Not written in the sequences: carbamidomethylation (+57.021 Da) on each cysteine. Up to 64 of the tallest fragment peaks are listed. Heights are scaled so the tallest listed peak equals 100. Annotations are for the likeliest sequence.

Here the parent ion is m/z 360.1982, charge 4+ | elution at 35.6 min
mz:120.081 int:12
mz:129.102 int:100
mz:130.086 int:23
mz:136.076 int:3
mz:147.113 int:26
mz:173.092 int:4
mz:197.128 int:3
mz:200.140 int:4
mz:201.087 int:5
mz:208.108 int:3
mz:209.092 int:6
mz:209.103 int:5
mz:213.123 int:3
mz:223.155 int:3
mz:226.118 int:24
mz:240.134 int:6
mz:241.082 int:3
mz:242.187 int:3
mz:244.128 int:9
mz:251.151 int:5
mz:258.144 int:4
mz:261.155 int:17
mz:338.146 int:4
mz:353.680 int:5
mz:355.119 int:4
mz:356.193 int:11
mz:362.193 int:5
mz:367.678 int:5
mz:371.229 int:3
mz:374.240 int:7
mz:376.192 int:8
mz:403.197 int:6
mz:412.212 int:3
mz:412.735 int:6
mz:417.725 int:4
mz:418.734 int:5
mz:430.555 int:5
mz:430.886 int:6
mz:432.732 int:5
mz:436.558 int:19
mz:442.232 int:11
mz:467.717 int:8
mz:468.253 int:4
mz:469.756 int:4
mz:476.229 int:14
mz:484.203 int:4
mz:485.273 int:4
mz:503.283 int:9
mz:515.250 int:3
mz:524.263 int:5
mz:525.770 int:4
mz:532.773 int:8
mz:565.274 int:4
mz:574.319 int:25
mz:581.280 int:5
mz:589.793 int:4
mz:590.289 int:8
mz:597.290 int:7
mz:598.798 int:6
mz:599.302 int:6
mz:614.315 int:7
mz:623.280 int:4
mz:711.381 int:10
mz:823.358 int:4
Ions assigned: y1 at 147.113 | y2 at 261.155 | y3 at 374.240 | y4 at 503.283 | y5 at 574.319 | y6 at 711.381 | y6²⁺ at 356.193 | y7²⁺ at 412.735 | y8²⁺ at 469.756 | y10²⁺ at 598.798 | y11³⁺ at 442.232 | b2 at 242.187 | b3 at 371.229 | b5 at 614.315 | b7²⁺ at 432.732 | b8²⁺ at 468.253 | b9²⁺ at 532.773 | y1-H2O at 129.102 | y1-NH3 at 130.086 | y2-NH3 at 244.128 | y4-H2O at 485.273 | y9-NH3²⁺ at 525.770 | y10-H2O²⁺ at 589.793 | y10-NH3²⁺ at 590.289 | b5-NH3 at 597.290 | b9-NH3²⁺ at 524.263 | AE-CO internal at 173.092 | AE internal at 201.087 | HA internal at 209.103 | LH-CO internal at 223.155 | KE-H2O internal at 240.134 | LH internal at 251.151 | KE internal at 258.144 | HAE internal at 338.146 | y10²⁺+i at 599.302
Rank 1: LKEENLHAELNK (0.99)
Calculated monoisotopic mass: 1436.7623 Da
Error: +0.9 ppm
Bond coverage: 11 of 11
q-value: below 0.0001
From protein: WD repeat-containing protein 18 (LOC113499888, A0A7E5W6N1)
Observed mass: 1436.764 Da

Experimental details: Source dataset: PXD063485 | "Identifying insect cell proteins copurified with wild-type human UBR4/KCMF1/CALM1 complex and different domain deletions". The biological source of the sample is Trichoplusia ni. Recorded for this sample: strain: High Five cells; material: purified recombinant human UBR4/KCMF1/CALM1 complex with copurified insect proteins; extract: HisTrap affinity and size-exclusion purification. Digestion enzyme: trypsin. Mass spectrometer Orbitrap Exploris 480, fragmentation HCD.